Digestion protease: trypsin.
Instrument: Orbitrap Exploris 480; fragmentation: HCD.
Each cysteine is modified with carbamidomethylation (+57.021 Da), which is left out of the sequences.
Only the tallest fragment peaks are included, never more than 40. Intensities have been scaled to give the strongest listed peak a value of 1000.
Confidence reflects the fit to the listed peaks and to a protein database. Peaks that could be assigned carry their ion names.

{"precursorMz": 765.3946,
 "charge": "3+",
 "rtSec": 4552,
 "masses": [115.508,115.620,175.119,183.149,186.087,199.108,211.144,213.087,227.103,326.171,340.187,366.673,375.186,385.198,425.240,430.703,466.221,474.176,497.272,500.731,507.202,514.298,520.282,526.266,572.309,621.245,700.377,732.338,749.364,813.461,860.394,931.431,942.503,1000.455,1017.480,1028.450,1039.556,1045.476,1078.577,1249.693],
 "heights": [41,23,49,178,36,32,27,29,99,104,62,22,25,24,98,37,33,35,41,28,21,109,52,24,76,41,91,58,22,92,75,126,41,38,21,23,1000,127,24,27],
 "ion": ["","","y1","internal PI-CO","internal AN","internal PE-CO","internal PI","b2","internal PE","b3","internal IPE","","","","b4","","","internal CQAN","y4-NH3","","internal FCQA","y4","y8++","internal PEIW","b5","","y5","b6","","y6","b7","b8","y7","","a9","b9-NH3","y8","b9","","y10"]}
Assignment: DPIVFCQANPIPEIWPIER (high)
Formula: C106H160N26O29S
Calculated monoisotopic mass: 2293.1565 Da
Mass error: +2.4 ppm
Share of listed intensity explained: 89%
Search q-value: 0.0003
Precursor neutral mass: 2293.162 Da
Stretches of unproven order: D1-P2, P10-I11, P16-E18